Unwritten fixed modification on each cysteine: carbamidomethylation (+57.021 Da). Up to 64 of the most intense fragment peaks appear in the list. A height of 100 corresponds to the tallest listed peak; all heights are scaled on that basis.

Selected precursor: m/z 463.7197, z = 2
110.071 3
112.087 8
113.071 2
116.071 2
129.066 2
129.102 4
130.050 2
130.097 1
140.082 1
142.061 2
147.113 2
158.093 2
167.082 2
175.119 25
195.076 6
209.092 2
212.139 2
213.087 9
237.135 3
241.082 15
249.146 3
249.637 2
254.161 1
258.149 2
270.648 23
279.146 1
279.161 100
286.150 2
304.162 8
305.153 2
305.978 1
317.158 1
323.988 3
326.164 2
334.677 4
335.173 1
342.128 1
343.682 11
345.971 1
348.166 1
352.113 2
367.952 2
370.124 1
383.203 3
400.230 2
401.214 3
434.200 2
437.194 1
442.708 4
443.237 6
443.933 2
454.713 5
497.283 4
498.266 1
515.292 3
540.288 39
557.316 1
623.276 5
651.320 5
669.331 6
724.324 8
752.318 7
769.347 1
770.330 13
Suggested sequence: (pyro)-QEEPRER
Reliability: leaning, 80%
Neutral mass: 925.425 Da
Fragment matches: 112.087 is Imm-R-NH3; 158.093 is y1-NH3; 175.119 is y1; 213.087 is a2; 241.082 is b2; 254.161 is int PR; 270.648 is y4-NH3 2+; 279.161 is y4 2+; 286.150 is y2-H2O; 304.162 is y2; 334.677 is y5-H2O 2+; 335.173 is y5-NH3 2+; 342.128 is a3; 343.682 is y5 2+; 352.113 is b3-H2O; 370.124 is b3; 383.203 is int EPR; 443.237 is y3-NH3; 454.713 is precursor-H2O 2+; 540.288 is y4-NH3; 557.316 is y4; 623.276 is b5; 669.331 is y5-NH3; 724.324 is a6; 752.318 is b6

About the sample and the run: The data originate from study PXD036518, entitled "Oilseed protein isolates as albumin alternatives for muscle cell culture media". Recorded for this sample: organism: Glycine max; material: soybean protein isolate; extract: alkaline extraction, acid precipitation, soluble at pH 7.2, ultrafiltration 3 kDa. The proteins had been digested by trypsin. Acquisition: HCD on Orbitrap Exploris 480.